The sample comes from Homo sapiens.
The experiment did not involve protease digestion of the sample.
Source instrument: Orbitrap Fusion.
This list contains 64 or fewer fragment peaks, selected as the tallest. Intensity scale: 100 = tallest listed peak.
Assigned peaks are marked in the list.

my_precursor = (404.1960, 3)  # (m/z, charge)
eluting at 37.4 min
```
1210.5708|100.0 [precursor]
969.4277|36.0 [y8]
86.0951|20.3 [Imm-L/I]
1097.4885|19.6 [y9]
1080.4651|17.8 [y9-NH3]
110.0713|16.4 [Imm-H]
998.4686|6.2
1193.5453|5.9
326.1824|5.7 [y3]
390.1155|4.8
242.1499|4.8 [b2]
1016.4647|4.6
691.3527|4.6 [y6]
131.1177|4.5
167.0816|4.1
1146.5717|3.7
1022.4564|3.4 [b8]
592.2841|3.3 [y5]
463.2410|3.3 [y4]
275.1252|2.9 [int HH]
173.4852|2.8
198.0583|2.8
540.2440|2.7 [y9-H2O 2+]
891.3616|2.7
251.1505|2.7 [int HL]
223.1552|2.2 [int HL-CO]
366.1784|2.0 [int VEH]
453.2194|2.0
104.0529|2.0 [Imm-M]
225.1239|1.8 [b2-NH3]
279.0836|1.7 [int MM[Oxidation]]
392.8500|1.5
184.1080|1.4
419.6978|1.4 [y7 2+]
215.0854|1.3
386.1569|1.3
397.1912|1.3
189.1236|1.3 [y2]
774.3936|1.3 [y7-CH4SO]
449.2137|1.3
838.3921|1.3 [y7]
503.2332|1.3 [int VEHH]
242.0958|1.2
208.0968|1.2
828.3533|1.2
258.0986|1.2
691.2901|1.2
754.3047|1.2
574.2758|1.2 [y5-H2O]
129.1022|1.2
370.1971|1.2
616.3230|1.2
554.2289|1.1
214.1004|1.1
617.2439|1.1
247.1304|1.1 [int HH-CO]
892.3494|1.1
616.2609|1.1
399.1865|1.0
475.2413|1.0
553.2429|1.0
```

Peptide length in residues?
Length: 10 residues.

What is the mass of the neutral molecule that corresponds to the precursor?
First m/z − 1.00728, then × 3: 1209.566 Da.

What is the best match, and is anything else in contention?
LQMM[Oxidation]VEHHLG (99%)

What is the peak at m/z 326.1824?
Assignment for m/z 326.1824: y3, i.e. the last 3 residues (HLG), charge 1+.